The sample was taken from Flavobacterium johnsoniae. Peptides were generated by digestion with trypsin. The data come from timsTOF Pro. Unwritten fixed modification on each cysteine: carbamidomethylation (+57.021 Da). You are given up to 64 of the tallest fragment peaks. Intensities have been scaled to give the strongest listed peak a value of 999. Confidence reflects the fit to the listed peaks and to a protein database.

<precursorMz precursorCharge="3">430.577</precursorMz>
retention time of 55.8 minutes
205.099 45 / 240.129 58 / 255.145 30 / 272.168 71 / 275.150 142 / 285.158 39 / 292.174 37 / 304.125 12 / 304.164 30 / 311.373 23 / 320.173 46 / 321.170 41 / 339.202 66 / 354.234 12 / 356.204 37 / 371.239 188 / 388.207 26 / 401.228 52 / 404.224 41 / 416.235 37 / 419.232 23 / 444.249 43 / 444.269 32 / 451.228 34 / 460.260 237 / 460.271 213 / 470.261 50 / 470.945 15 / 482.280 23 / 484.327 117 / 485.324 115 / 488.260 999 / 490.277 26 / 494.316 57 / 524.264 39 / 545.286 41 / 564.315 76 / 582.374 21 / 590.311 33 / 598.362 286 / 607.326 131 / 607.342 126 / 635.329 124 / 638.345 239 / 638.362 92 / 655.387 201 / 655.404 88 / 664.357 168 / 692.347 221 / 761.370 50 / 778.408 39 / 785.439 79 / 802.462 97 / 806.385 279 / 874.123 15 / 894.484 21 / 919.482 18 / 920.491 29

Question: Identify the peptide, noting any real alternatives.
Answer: RYPAFGNLVPR
Confidence: 0.99

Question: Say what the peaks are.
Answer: 205.099 [internal FG], 255.145 [y2-NH3], 272.168 [y2], 292.174 [a2], 320.173 [b2], 371.239 [y3], 484.327 [y4], 488.260 [b4], 598.362 [y5], 635.329 [b5], 638.362 [y6-NH3], 655.387 [y6], 664.357 [a6], 692.347 [b6], 785.439 [y7-NH3], 802.462 [y7], 806.385 [b7], 919.482 [b8]

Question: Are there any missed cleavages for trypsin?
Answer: Number missed: 1, directly after R1.

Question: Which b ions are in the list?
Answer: b2, b4, b5, b6, b7 and b8.

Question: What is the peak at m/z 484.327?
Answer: m/z 484.327 is labelled y4, which refers to the last 4 residues (LVPR), charge 1+.

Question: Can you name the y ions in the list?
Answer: y2, y3, y4, y5, y6 and y7.